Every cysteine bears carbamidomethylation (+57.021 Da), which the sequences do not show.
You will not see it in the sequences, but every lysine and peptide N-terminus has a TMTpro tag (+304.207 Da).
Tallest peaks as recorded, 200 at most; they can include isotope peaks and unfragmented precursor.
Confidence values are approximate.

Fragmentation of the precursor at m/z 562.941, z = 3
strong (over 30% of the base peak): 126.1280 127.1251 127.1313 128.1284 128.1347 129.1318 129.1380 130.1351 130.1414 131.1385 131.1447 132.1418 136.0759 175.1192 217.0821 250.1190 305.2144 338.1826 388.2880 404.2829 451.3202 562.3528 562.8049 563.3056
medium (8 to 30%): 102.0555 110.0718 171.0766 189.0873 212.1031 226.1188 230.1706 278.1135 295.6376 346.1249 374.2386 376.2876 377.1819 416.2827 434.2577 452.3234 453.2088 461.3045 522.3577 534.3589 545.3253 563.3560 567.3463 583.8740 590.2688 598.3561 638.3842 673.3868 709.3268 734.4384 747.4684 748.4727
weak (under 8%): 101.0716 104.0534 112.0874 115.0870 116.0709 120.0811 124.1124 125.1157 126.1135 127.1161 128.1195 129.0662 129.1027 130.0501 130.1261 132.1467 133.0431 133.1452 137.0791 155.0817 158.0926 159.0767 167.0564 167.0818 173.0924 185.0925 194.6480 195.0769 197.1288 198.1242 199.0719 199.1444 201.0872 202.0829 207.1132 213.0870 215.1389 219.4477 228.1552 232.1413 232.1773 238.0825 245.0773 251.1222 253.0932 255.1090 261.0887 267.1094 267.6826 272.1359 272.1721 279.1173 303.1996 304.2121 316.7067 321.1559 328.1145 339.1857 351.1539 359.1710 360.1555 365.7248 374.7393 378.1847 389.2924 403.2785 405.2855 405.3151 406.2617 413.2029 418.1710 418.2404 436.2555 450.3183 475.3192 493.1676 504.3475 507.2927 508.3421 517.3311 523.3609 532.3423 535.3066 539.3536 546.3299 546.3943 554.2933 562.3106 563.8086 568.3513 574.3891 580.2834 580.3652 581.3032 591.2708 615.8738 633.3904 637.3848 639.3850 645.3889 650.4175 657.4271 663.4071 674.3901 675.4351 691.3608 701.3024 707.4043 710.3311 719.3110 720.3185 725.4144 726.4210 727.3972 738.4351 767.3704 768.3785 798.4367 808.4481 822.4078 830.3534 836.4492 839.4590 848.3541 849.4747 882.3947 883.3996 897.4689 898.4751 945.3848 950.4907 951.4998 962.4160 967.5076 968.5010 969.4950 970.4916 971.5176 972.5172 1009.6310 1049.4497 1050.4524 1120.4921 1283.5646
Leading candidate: VYASNEEHDYR
Probability: 99%
Mods: only the fixed ones | Monoisotopic mass: 1685.7970 Da | Cleavages seen: 10 of 10 | Neutral mass: 1685.801 Da | Residues whose order the peaks leave open: none
Assigned peaks: 175.1192 -> y1, 338.1826 -> y2, 453.2088 -> y3, 590.2688 -> y4, 295.6376 -> y4 2+, 719.3110 -> y5, 360.1555 -> y5 2+, 848.3541 -> y6, 404.2829 -> b1, 567.3463 -> b2, 638.3842 -> b3, 725.4144 -> b4, 839.4590 -> b5, 968.5010 -> b6, 158.0926 -> y1-NH3, 321.1559 -> y2-NH3, 701.3024 -> y5-H2O, 351.1539 -> y5-H2O 2+, 707.4043 -> b4-H2O, 950.4907 -> b6-H2O, 376.2876 -> a1, 539.3536 -> a2, 102.0555 -> immonium E, 110.0718 -> immonium H, 112.0874 -> immonium R-NH3, 136.0759 -> immonium Y, 305.2144 -> cleaved tag, 126.1280 -> reporter ion, 127.1251 -> reporter ion, 127.1313 -> reporter ion, 128.1284 -> reporter ion, 128.1347 -> reporter ion, 129.1318 -> reporter ion, 129.1380 -> reporter ion, 130.1351 -> reporter ion, 130.1414 -> reporter ion, 131.1385 -> reporter ion, 131.1447 -> reporter ion, 132.1418 -> reporter ion, 132.1467 -> reporter ion, 133.1452 -> reporter ion, 137.0791 -> immonium Y isotope, 339.1857 -> y2 isotope, 405.2855 -> b1 isotope, 568.3513 -> b2 isotope, 591.2708 -> y4 isotope, 639.3850 -> b3 isotope, 720.3185 -> y5 isotope, 726.4210 -> b4 isotope, 951.4998 -> b6-H2O isotope

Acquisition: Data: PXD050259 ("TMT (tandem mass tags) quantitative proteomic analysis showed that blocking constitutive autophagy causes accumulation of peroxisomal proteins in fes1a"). The specimen is from Arabidopsis thaliana. The study asks how autophagy contributes to acquired thermotolerance in Arabidopsis lacking the HSP70 co-chaperone FES1a. atg7 and atg7 fes1a seedlings were heat-acclimated, exposed to lethal heat stress and allowed to recover for 24 h, with unstressed seedlings as controls, in three biological replicates. Proteomes were compared by TMT quantitative proteomics. Sample conditions: material: seedlings; medium: MS solid medium. Digestion was done with trypsin. The fragmentation method was HCD, and the measurements were made on Q Exactive HF.